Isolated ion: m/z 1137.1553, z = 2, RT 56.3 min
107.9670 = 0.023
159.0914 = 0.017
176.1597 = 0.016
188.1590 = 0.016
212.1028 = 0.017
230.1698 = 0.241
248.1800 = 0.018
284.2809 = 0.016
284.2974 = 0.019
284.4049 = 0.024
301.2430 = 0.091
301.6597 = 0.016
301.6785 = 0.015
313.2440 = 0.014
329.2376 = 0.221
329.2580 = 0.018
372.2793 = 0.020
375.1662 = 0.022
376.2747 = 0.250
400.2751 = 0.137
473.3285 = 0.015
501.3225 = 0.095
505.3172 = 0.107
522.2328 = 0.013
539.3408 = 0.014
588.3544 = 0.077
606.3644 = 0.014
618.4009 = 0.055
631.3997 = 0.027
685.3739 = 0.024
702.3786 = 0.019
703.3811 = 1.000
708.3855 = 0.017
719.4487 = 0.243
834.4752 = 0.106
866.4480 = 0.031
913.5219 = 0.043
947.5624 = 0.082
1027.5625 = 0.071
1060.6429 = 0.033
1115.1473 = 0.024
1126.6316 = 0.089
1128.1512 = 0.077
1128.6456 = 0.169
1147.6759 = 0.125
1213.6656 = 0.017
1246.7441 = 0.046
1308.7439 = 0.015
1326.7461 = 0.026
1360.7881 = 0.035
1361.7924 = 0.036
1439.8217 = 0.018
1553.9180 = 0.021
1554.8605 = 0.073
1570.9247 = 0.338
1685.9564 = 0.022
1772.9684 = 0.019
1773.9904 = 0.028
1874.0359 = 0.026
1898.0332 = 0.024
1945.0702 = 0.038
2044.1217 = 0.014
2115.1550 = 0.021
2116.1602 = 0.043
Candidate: [TMT6plex]-VATSDPLNVSLLDTLEK[TMT6plex]
Estimated probability: 99%
Not ruled out: none
Modifications: a TMT 6/10/11-plex tag on the N-terminus and a TMT 6/10/11-plex tag on K17; Formula: C95[13C]8H175N21[15N]2O33; Theoretical neutral mass: 2272.2932 Da; Explained intensity: 88%; Backbone bonds with an ion: 15 of 16; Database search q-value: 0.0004; Protein match: General secretion pathway protein GspE (DQK91_01705, A0A6P1ZLK9); Taxon: Oceanidesulfovibrio marinus; Measured neutral mass: 2272.296 Da
Matched peaks:
intact tag: 230.1698
a_1: 301.2430
b_1: 329.2376
a_2: 372.2793
y_1: 376.2747
b_2: 400.2751
a_3: 473.3285
b_3: 501.3225
y_2: 505.3172
b_4: 588.3544
y_3: 618.4009
b_5-18: 685.3739
b_5: 703.3811
y_4: 719.4487
y_5: 834.4752
b_7: 913.5219
y_6: 947.5624
b_8: 1027.5625
y_7: 1060.6429
b_9: 1126.6316
parent-18^2+: 1128.1512
parent-17^2+: 1128.6456
y_8: 1147.6759
b_10: 1213.6656
y_9: 1246.7441
b_11-18: 1308.7439
b_11: 1326.7461
y_10: 1360.7881
y_10 13C: 1361.7924
b_12: 1439.8217
b_13: 1554.8605
y_12: 1570.9247
y_13: 1685.9564
y_14: 1772.9684
y_15: 1874.0359
b_16: 1898.0332
y_16: 1945.0702

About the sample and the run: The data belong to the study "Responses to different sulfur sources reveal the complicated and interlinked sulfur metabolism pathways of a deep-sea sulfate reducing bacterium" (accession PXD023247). The sample was obtained from Oceanidesulfovibrio marinus. Experimental condition: run type: fraction series; strain: CS1; material: cells. The digestion used trypsin. Instrument: Q Exactive Plus (fragmentation by HCD).